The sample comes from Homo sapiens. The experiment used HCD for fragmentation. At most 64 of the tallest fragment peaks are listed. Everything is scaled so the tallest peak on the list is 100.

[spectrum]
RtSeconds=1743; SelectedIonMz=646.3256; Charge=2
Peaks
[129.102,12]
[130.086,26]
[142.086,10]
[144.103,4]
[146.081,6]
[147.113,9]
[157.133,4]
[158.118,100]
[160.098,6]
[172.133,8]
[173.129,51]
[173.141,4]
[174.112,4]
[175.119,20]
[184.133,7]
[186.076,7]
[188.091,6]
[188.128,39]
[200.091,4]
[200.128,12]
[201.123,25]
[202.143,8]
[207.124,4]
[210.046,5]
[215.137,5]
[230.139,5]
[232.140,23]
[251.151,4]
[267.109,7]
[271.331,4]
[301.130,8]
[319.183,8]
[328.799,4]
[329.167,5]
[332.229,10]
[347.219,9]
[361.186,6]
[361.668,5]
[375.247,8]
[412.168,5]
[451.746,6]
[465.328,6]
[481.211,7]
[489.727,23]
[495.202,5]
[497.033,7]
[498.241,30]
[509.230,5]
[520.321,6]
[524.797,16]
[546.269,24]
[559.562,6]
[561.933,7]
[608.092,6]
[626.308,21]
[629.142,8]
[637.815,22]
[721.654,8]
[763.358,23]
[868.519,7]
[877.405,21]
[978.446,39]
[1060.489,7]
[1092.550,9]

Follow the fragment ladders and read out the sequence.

Precursor m/z = 646.3256, charge = 2+, neutral mass = 1290.637 Da.

For the y series, read from the C-terminus and start from water plus a proton (19.018):
y1 175.119: +156.101 = R
y2 232.140: +57.021 = G
y3 361.186: +129.046 = E
y4 498.241: +137.055 = H
y5 626.308: +128.067 = Q
y6 763.358: +137.050 = H
y7 877.405: +114.047 = N
y8 978.446: +101.041 = T
Gap between the last y ion and the whole peptide (MH+): 313.20 = a stretch of undetermined residues

The steps fix (313.20 Da)TNHQHEGR, where a mass stands for residues that they leave open.

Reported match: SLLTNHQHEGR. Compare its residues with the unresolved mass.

SLL weighs 313.200, for the gap of 313.20.
The whole peptide comes to 1290.643 Da, against 1290.637 measured.

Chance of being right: 99%
Marked peaks:
173.129 a2+
175.119 y1+
201.123 b2+
215.137 internal LT
232.140 y2+
267.109 internal HE
361.186 y3+
481.211 y4-NH3+
489.727 y8++
498.241 y4+
546.269 y9++
626.308 y5+
637.815 precursor-NH3++
763.358 y6+
877.405 y7+
978.446 y8+